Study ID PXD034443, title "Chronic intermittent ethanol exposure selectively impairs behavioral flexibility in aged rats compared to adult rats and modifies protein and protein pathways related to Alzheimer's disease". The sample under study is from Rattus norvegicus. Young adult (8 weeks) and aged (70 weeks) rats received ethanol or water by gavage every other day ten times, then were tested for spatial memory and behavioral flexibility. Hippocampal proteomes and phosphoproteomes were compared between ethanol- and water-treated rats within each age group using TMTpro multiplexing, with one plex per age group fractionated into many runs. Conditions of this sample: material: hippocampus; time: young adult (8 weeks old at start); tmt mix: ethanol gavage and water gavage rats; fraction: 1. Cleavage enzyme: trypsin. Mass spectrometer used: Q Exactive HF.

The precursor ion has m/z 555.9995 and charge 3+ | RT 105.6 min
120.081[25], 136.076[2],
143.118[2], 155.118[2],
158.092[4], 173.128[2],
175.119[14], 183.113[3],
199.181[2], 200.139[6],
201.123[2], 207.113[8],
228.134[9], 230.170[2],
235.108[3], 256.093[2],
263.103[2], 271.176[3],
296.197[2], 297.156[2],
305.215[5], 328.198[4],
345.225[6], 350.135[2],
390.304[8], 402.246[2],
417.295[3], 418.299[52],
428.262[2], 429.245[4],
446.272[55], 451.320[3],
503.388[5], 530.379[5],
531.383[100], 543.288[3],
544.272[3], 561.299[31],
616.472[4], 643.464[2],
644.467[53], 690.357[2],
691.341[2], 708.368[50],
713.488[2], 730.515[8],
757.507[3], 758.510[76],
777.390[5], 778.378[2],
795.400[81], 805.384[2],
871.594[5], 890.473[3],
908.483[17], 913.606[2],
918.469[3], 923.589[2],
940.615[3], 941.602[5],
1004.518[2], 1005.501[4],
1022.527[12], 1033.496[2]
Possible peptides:
1. [TMTpro]-LLLNLSFDTGLR [confident]
Theoretical neutral mass: 1664.9786 Da
Explained intensity: 94%
Residues whose order the peaks leave open: G10-L11
Fragment assignments:
531.38	b2
795.40	y7
758.51	b4
446.27	y4
644.47	b3
418.30	b1
708.37	y6
561.30	y5
120.08	F immonium
908.48	y8
175.12	y1
1022.53	y9
228.13	internal LN
390.30	a1
207.11	internal SF-28
730.52	a4
200.14	internal LN-28
345.23	y3
305.22	intact tag
941.60	b6-17
503.39	a2
777.39	y7-18
871.59	b5
158.09	y1-17
616.47	a3
429.25	y4-17
1005.50	y9-17
328.20	y3-17
183.11	internal LS-18
235.11	internal SF
271.18	y2-17
940.62	b6-18
544.27	y5-17
543.29	y5-18
890.47	y8-18
263.10	internal FD
690.36	y6-18
691.34	y6-17
201.12	internal LS
428.26	y4-18
350.14	internal SFD
173.13	internal LS-28
778.38	y7-17
1004.52	y9-18